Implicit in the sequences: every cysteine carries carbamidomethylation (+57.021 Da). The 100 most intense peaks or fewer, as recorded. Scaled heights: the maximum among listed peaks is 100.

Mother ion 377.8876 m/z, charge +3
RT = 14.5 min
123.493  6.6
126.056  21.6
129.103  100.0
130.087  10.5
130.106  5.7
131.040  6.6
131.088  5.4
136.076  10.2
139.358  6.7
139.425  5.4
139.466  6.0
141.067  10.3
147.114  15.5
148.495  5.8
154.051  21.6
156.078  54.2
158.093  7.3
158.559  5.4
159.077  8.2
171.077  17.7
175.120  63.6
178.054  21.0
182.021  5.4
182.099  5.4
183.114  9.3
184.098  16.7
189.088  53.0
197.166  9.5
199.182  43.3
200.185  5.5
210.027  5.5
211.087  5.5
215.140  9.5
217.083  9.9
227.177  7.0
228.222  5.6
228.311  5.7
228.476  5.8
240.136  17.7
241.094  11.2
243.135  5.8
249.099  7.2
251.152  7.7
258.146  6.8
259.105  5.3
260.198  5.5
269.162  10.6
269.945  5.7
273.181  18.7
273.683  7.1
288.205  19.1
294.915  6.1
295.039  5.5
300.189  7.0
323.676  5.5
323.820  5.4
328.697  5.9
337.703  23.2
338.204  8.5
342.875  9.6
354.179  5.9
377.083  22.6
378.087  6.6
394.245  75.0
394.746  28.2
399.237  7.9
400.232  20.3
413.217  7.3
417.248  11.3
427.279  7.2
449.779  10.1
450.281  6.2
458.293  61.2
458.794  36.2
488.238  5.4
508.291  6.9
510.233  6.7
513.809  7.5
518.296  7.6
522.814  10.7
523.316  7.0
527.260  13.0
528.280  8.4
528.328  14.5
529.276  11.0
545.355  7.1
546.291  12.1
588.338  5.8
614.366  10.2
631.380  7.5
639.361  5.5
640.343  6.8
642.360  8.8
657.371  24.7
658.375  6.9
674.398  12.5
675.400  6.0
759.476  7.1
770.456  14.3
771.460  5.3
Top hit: SEKIETLRR (99%)
Chemical formula: C47H86N16O16 | Mass error: +0.2 ppm | Bond coverage: 6 of 8 | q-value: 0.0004 | Protein match: Zinc ribbon domain protein (KsCSTR_46720, Q1PW64)
Assigned peaks: 158.093 y1-NH3+, 175.120 y1+, 189.088 a2+, 217.083 b2+, 273.181 y4++, 273.683 y4++ iso1, 328.697 y5-H2O++, 337.703 y5++, 338.204 y5++ iso1, 394.245 y6++, 394.746 y6++ iso1, 427.279 y3-NH3+, 449.779 y7-NH3++, 450.281 y7-NH3++ iso1, 458.293 y7++, 458.794 y7++ iso1, 513.809 y8-H2O++, 522.814 y8++, 523.316 y8++ iso1, 528.328 y4-NH3+, 545.355 y4+, 657.371 y5-NH3+, 658.375 y5-NH3+ iso1, 674.398 y5+, 675.400 y5+ iso1, 770.456 y6-NH3+, 771.460 y6-NH3+ iso1

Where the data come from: Material from Candidatus Kuenenia stuttgartensis was analysed. Sample conditions: run type: fraction series; strain: CSTR1; material: cell extract; extract: size exclusion fraction F18 (0.5 mL); fraction: F18. Proteins were cut into peptides with trypsin. The instrument was Orbitrap Fusion, and the fragmentation method was HCD.